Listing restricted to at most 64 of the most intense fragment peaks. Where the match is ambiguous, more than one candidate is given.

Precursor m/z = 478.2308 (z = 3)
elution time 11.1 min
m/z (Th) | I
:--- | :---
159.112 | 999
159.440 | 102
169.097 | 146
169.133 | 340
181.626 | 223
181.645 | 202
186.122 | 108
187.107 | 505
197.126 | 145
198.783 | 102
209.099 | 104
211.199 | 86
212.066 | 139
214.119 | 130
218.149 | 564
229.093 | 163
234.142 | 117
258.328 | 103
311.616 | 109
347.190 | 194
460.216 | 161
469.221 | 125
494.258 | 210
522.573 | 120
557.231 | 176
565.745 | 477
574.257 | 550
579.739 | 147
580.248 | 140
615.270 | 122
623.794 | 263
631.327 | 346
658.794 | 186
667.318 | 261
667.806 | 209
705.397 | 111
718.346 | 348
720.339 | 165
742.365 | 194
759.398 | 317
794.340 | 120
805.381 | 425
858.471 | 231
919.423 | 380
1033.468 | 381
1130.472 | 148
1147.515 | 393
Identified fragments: 218.149: y2; 347.190: y3; 494.258: y4; 631.327: y5; 718.346: y6; 805.381: y7; 919.423: y8; 460.216: y8++; 1033.468: y9; 1147.515: y10; 574.257: y10++; 623.794: y11++; 667.318: y12++; 187.107: b2; 1130.472: y10-NH3; 565.745: y10-NH3++; 615.270: y11-NH3++; 658.794: y12-NH3++; 169.097: b2-H2O; 159.112: a2; 186.122: internal-VN-CO; 214.119: internal-VN; 229.093: internal-NN
Leading candidate: VSVNNNSSHFEAK
Confidence: 0.99
Runners-up: none close
Monoisotopic mass: 1431.6743 Da
Bonds covered: 11 of 12
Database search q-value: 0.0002
Protein's organism: Saccharomyces cerevisiae
Observed mass: 1431.671 Da

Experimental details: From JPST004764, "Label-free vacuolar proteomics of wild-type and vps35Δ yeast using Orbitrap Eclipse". Biological source: Saccharomyces cerevisiae. The peptides result from digestion with trypsin. MS2 spectra: HCD, acquired on Orbitrap Eclipse.